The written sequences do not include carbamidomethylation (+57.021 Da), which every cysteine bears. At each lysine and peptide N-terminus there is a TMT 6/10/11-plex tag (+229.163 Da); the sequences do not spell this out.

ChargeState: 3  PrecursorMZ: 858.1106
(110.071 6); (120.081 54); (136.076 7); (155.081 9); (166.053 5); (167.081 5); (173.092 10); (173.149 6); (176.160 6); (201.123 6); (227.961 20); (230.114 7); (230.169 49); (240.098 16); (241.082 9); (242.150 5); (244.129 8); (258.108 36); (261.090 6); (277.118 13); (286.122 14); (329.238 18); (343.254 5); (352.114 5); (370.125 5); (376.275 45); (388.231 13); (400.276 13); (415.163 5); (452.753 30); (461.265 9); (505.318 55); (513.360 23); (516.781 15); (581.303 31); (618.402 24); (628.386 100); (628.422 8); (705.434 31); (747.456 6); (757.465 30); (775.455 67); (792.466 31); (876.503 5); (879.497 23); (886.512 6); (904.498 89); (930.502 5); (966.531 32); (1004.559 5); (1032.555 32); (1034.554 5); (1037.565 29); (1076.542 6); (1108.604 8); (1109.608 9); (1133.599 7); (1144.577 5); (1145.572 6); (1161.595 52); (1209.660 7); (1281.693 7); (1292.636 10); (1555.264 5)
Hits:
1. VALDFEQEMATAASSSSLEK (confidence 99%)
Formula: C105[13C]8H184N24[15N]2O39S
Calculated mass: 2571.3144 Da
Error: -1.7 ppm
Explained intensity: 78%
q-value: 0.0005
Observed mass: 2571.310 Da
Order taken from the database: none
Matched peaks: [(120.081, "imm(F)"), (155.081, "AT-H2O internal"), (173.092, "AT internal"), (201.123, "SL internal"), (230.114, "AAS internal"), (230.169, "intact tag"), (240.098, "EQ-H2O internal"), (244.129, "ATA internal"), (258.108, "EQ internal"), (261.090, "EM internal"), (277.118, "FE internal"), (329.238, "b1"), (376.275, "y1"), (400.276, "b2"), (505.318, "y2"), (513.360, "b3"), (618.402, "y3"), (628.386, "b4"), (705.434, "y4"), (747.456, "a5"), (775.455, "b5"), (792.466, "y5"), (876.503, "a6"), (879.497, "y6"), (904.498, "b6"), (966.531, "y7"), (1004.559, "a7"), (1032.555, "b7"), (1037.565, "y8"), (1108.604, "y9"), (1109.608, "y9 13C"), (1133.599, "a8"), (1144.577, "b8-NH3"), (1145.572, "b8-NH3 13C"), (1161.595, "b8"), (1209.660, "y10"), (1292.636, "b9")]

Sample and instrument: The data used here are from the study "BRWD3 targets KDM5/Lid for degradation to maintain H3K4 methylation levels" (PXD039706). Species: Drosophila melanogaster. Enzyme used for proteolysis: trypsin. Instrument: Orbitrap Fusion; fragmentation: HCD.